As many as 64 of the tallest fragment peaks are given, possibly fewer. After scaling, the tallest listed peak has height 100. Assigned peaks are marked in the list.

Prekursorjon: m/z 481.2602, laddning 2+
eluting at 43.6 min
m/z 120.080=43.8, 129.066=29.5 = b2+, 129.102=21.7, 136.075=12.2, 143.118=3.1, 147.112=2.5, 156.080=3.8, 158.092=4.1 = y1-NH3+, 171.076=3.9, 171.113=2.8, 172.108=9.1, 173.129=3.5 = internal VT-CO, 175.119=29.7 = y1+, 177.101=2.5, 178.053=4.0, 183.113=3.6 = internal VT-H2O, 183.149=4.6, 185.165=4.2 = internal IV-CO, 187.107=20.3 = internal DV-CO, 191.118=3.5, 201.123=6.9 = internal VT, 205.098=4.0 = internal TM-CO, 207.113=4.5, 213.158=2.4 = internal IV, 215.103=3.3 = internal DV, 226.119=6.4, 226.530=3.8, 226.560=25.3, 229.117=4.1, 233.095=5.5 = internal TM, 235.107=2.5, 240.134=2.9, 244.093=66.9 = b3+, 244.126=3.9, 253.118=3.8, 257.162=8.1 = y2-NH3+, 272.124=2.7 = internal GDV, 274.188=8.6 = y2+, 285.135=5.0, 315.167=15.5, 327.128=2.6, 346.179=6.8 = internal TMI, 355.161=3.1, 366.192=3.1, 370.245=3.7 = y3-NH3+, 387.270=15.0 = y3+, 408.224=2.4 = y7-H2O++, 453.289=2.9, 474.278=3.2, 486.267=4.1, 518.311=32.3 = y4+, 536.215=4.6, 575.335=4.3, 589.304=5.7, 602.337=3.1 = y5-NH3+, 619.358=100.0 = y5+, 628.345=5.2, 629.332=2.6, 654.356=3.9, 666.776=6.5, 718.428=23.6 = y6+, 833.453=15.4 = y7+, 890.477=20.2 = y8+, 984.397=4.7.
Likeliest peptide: AGDVTMIVR (prob. 99%)
Modified residues: none; Mass error: -0.4 ppm; Matched intensity: 63%; Cleavages seen: 8 of 8; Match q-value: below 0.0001; Organism: Fervidobacterium pennivorans; Precursor neutral mass: 960.506 Da; Termini: one end was not made by the enzyme

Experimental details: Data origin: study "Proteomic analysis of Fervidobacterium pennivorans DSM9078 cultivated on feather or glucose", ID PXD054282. Biological source: Fervidobacterium pennivorans DSM 9078. Recorded for this sample: strain: DSM 9078; genome: CP003260. Cleaved with trypsin. Spectra were acquired on Orbitrap Exploris 480.